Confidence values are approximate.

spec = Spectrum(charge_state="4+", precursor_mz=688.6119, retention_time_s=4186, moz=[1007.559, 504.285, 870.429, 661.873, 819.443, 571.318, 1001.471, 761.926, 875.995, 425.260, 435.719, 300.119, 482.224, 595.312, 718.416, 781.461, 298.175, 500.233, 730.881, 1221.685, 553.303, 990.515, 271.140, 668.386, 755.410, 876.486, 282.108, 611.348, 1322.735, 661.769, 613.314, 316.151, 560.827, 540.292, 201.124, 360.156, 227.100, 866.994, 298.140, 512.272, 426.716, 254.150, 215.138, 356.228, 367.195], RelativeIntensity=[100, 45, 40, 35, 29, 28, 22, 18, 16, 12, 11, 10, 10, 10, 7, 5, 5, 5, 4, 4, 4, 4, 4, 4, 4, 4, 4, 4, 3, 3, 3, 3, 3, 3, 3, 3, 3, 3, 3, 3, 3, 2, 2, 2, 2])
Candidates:
- LK(+114.04)GSAPSDMLDSLTTIPELKDHLR, very strong
PTMs: a diglycine remnant of ubiquitin on K2
Formula: C118H199N33O40S
Mass error: -3.2 ppm
Explained intensity: 87%
Bonds covered: 15 of 23
From protein: Fermitin family homolog 3 (Fermt3, Q8K1B8)
Location: 334-357
Organism: Mus musculus
Residues whose order the peaks leave open: L1-K2, G3-A5, P6-S7, P17-E18, L19-K20, H22-R24
Ions assigned: 425.260 y3, 540.292 y4, 781.461 y6, 1007.559 y8, 504.285 y8++, 560.827 y9++, 1221.685 y10, 611.348 y10++, 1322.735 y11, 661.873 y11++, 718.416 y12++, 761.926 y13++, 819.443 y14++, 875.995 y15++, 356.228 b2, 571.318 b5, 755.410 b7, 870.429 b8, 435.719 b8++, 1001.471 b9, 990.515 y17-NH3++, 553.303 b5-H2O, 426.716 b8-H2O++, 201.124 internal-SL, 215.138 internal-LT, 227.100 internal-PE, 282.108 internal-PSD-H2O, 298.140 internal-LDS-H2O, 300.119 internal-PSD, 316.151 internal-LDS, 360.156 internal-DML

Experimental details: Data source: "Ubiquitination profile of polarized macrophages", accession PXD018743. Sample organism: Mus musculus. Conditions of this sample: material: macrophages; treatment: lipopolysaccharide; extract: K-ε-GG ubiquitin remnant peptide enrichment. For digestion, trypsin was used. Recorded with HCD fragmentation (instrument: Q Exactive).